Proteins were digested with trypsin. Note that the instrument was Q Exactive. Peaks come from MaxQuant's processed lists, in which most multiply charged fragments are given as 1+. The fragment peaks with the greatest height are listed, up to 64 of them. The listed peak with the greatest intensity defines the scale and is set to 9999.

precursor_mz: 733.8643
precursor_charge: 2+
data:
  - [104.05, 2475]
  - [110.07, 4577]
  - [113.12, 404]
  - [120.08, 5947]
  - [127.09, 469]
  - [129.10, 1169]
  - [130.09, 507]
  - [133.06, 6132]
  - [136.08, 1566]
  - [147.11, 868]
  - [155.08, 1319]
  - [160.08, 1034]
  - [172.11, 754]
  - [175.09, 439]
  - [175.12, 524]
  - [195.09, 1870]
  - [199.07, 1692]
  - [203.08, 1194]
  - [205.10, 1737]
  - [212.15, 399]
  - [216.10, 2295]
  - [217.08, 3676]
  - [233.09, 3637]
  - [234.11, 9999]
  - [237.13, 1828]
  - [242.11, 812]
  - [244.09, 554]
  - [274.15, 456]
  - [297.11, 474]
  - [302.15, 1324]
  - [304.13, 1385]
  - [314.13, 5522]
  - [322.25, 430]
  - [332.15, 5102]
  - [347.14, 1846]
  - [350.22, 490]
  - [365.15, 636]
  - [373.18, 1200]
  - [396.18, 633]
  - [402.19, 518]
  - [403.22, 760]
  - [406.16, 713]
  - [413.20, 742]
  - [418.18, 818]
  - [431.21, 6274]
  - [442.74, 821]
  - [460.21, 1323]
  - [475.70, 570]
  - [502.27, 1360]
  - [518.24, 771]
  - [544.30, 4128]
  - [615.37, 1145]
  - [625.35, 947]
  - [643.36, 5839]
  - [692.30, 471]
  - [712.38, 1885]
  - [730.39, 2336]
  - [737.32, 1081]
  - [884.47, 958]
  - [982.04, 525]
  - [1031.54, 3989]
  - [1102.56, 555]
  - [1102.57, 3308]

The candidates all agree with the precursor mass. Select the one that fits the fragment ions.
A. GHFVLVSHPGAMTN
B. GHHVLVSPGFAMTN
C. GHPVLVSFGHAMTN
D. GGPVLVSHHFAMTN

B

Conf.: 0.99
Assignments: Imm-M at 104.05, Imm-H at 110.07, Imm-F at 120.08, int PG-CO at 127.09, y1 at 133.06, int PG at 155.08, b2 at 195.09, int AM at 203.08, int MT-CO at 205.10, y2-H2O at 216.10, y2-NH3 at 217.08, int MT at 233.09, y2 at 234.11, int HV at 237.13, int SPG at 242.11, int PGF at 302.15, int AMT at 304.13, b3-H2O at 314.13, b3 at 332.15, y3-H2O at 347.14, int HVL at 350.22, y3 at 365.15, int PGFA at 373.18, a4 at 403.22, b4-H2O at 413.20, y4-H2O at 418.18, b4 at 431.21, b9²⁺ at 442.74, b5 at 544.30, a6 at 615.37, b6-H2O at 625.35, b6 at 643.36, b7-H2O at 712.38, b7 at 730.39, y7 at 737.32, b9 at 884.47, b10 at 1031.54, b11 at 1102.57